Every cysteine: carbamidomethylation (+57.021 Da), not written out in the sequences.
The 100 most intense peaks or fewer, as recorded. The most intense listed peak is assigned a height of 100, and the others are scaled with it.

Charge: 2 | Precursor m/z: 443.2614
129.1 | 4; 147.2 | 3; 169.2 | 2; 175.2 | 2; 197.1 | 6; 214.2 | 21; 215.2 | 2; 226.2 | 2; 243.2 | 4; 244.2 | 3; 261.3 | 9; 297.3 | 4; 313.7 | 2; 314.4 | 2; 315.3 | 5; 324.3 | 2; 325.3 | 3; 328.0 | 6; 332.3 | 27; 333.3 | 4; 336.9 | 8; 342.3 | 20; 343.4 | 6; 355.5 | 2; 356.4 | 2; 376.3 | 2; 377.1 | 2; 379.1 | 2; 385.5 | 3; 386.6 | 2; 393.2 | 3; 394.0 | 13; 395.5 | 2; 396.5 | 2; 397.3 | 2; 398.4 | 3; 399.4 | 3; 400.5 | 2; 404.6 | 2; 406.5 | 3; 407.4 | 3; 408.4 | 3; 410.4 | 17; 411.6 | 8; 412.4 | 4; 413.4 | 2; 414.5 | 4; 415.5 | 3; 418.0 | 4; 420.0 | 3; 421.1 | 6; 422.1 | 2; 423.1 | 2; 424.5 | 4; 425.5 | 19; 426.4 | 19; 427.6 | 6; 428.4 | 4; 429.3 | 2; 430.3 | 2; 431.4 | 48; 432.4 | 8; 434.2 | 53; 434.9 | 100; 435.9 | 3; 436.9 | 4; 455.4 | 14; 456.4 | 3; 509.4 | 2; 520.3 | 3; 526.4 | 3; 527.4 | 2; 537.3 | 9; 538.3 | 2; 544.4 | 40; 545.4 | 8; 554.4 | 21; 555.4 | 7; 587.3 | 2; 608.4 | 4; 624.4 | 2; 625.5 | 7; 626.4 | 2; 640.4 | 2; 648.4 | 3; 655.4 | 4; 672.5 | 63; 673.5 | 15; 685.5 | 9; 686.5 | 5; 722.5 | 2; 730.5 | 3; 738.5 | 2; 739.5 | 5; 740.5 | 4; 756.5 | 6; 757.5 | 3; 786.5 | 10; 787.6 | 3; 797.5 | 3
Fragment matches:
- 129.1: y1-H2O
- 147.2: y1
- 197.1: b2-NH3
- 214.2: b2
- 243.2: y2-H2O
- 261.3: y2
- 315.3: y3-NH3
- 324.3: b3-H2O
- 325.3: b3-NH3
- 332.3: y3
- 342.3: b3
- 394.0: y7 2+
- 431.4: y4
- 432.4: y4 iso1
- 434.2: precursor-H2O 2+
- 455.4: b4
- 456.4: b4 iso1
- 537.3: b5-NH3
- 538.3: b5-NH3 iso1
- 544.4: y5
- 545.4: y5 iso1
- 554.4: b5
- 555.4: b5 iso1
- 625.5: b6
- 626.4: b6 iso1
- 655.4: y6-NH3
- 672.5: y6
- 673.5: y6 iso1
- 722.5: b7-NH3
- 739.5: b7
- 786.5: y7
- 787.6: y7 iso1
Sequences that fit: {"VNQIVANK": "confident"}
Backbone bonds with an ion: 7 of 7
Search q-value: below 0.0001
Observed mass: 884.508 Da

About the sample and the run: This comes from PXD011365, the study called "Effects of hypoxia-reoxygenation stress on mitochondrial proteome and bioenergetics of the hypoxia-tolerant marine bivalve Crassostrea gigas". Origin (species): Magallana gigas. Sample conditions: material: gill mitochondria; extract: phosphoprotein-enriched mitochondrial proteins. enzyme=trypsin. Low-resolution MS/MS; allow 0.5 m/z on fragment masses.